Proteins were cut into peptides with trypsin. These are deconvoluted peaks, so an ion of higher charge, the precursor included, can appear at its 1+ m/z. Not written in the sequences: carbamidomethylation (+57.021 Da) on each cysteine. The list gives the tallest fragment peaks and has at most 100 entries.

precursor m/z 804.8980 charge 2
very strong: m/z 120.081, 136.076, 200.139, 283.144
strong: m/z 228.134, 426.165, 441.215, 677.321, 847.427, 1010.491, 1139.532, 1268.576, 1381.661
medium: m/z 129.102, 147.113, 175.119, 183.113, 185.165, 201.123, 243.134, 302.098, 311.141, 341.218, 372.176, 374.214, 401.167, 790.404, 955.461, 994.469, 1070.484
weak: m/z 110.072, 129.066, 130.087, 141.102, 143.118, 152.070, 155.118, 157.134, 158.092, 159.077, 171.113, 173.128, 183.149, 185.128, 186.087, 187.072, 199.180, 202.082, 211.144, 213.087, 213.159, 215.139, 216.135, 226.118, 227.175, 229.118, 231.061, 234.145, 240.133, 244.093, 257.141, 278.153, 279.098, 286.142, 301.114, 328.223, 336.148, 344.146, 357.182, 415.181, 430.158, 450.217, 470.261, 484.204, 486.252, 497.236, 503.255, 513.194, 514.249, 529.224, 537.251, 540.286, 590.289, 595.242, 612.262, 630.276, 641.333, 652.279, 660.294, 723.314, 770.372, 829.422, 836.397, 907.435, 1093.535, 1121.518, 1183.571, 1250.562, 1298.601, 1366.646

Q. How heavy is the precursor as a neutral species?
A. Using (m/z − 1.00728) × 2, the mass is 1607.781 Da.

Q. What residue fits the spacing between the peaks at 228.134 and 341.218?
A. It works out to 113.084, which fits leucine or isoleucine (L/I) (residue mass 113.084).

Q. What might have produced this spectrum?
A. NILEEYGISSEAQR (very strong)

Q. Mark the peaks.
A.
- y1, 175.119
- y3, 374.214
- y4, 503.255
- y5, 590.289
- y6, 677.321
- y7, 790.404
- y8, 847.427
- y9, 1010.491
- y10, 1139.532
- y11, 1268.576
- y12, 1381.661
- b2, 228.134
- b3, 341.218
- b4, 470.261
- y1-NH3, 158.092
- y6-NH3, 660.294
- y8-H2O, 829.422
- y9-NH3^2+, 497.236
- y10-H2O, 1121.518
- y11-H2O, 1250.562
- a2, 200.139
- GI-CO internal, 143.118
- GI internal, 171.113
- IS-CO internal, 173.128
- IS-H2O internal, 183.113
- IL-CO internal, 199.180
- IS internal, 201.123
- LE-CO internal, 215.139
- IL internal, 227.175
- LE internal, 243.134
- LEE internal, 372.176
- imm Y, 136.076

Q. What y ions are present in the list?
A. y1, y3, y4, y5, y6, y7, y8, y9, y10, y11 and y12.

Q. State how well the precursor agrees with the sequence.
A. m/z calculated: 804.8968. Resulting error: +1.4 ppm.

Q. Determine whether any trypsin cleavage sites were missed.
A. None present.

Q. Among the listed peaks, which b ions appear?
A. b2, b3 and b4.